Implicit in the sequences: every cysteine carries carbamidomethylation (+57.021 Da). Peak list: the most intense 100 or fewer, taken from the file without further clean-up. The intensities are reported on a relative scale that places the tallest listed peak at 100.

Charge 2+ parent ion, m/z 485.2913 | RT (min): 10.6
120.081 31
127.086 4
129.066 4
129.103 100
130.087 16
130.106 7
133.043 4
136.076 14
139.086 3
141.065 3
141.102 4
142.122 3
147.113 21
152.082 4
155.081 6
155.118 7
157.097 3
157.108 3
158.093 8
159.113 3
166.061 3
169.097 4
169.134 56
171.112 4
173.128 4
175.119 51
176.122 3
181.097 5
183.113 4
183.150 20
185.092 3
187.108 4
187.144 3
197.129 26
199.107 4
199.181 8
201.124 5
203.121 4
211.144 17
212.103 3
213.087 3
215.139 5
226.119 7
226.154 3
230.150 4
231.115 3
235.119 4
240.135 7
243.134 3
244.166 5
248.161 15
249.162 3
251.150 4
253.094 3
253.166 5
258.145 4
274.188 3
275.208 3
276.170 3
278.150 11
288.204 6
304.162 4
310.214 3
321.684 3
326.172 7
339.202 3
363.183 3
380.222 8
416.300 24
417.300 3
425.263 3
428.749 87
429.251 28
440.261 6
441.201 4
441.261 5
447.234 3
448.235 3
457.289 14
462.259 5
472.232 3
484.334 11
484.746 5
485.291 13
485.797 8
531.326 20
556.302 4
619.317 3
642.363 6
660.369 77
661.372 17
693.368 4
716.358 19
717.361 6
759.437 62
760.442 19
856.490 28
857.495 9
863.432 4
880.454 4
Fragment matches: 428.749 [y7^2+], 660.369 [y5], 759.437 [y6], 169.134 [internal-PV-CO], 175.119 [y1], 429.251 [y7^2+ isotope], 856.490 [y7], 197.129 [internal-PV], 416.300 [y3], 183.150 [a2], 531.326 [y4], 760.442 [y6 isotope], 661.372 [y5 isotope], 211.144 [b2], 485.291 [prec^2+], 857.495 [y7 isotope], 380.222 [y6^2+], 485.797 [prec^2+ isotope], 158.093 [y1-NH3], 326.172 [internal-PVE], 288.204 [y2], 642.363 [y5-H2O], 441.201 [internal-PVED], 321.684 [y5-H2O^2+], 417.300 [y3 isotope], 310.214 [b3], 157.108 [y1-H2O], 176.122 [y1 isotope]
Top hit: LPVEDKIR, probability 99%
Chemical formula: C43H76N12O13
Monoisotopic mass: 968.5655 Da
Intensity explained: 55%
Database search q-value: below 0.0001
Taxon: Homo sapiens
Stretches of unproven order: none

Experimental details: Species: Homo sapiens. Experimental condition: strain: Panc-1; material: pancreatic ductal adenocarcinoma cells; treatment: pull-down with bait Flag-PAI-1; extract: anti-Flag immunoprecipitate. Enzyme: trypsin. Tandem mass spectra were obtained on Q Exactive Plus by means of HCD fragmentation.